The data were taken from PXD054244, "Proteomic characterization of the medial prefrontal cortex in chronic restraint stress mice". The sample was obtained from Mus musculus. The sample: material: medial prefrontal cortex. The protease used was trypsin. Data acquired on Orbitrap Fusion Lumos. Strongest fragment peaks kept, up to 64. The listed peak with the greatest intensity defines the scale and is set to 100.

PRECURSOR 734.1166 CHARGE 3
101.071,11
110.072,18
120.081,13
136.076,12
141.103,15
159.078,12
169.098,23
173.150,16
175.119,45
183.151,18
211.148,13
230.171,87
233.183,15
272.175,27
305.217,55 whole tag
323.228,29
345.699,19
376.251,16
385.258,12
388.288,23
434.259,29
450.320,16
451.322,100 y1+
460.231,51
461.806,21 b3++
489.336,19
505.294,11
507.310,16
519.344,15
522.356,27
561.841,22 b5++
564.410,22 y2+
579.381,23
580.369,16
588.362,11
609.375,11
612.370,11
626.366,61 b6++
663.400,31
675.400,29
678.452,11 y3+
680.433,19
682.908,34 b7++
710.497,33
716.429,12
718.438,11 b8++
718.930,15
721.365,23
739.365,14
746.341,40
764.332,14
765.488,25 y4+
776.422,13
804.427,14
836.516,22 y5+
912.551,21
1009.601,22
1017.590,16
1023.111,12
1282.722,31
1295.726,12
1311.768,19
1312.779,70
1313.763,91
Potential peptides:
1. [TMTpro]-K[TMTpro]ANAEELASNLK[TMTpro], probability 0.90
PTMs: a TMTpro tag on the N-terminus, a TMTpro tag on K1 and a TMTpro tag on K12; Chemical formula: C78[13C]21H169N19[15N]6O29; Precursor error: +10.7 ppm; Matched intensity: 24%; Bonds covered: 8 of 11; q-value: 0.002; From protein: ATP-dependent RNA helicase DDX42 (Ddx42, Q810A7)